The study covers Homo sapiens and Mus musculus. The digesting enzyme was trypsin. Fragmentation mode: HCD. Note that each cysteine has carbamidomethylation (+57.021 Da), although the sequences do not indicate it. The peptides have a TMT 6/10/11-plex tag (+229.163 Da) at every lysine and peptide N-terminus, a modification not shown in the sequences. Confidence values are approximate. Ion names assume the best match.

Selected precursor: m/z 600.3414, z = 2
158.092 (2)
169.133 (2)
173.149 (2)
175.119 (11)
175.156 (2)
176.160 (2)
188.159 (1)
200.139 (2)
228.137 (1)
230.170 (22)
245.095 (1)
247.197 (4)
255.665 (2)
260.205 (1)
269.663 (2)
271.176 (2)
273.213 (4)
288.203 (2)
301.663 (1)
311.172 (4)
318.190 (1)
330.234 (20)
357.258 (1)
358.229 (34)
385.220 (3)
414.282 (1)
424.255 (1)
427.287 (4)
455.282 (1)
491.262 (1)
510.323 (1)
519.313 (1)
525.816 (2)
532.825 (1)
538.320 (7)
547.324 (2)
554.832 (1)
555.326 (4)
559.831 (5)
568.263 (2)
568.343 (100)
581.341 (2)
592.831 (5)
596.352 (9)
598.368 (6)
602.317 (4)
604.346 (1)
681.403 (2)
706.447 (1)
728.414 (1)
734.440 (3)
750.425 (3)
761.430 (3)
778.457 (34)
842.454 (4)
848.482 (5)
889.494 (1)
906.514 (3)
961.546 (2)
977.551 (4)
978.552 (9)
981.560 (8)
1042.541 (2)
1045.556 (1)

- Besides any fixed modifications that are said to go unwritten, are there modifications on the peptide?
  Yes, namely oxidation on M3.

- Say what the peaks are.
  568.343 = prec-CH4SO++, 778.457 = y(7)-CH4SO, 358.229 = b(1), 230.170 = tag ion, 330.234 = a(1), 175.119 = y(1), 538.320 = b(3)-CH4SO, 598.368 = y(5), 848.482 = b(6)-CH4SO, 602.317 = b(3), 842.454 = y(7), 427.287 = a(2), 311.172 = int(PVN), 734.440 = b(5)-CH4SO, 385.220 = y(3)-NH3, 581.341 = y(5)-NH3, 681.403 = y(6)-CH4SO, 271.176 = y(2)-NH3, 158.092 = y(1)-NH3, 288.203 = y(2), 455.282 = b(2), 424.255 = int(PVNI)

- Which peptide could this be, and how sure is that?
  QPM(+15.99)PVNIR [99%]

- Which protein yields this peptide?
  Chromatin target of PRMT1 protein (Chtop, Q9CY57, Mus musculus), residues 31 to 38.

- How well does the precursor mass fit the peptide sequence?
  The mass error is -1.1 ppm, as the calculated m/z is 600.3420.

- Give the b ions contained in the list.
  b1, b2 and b3.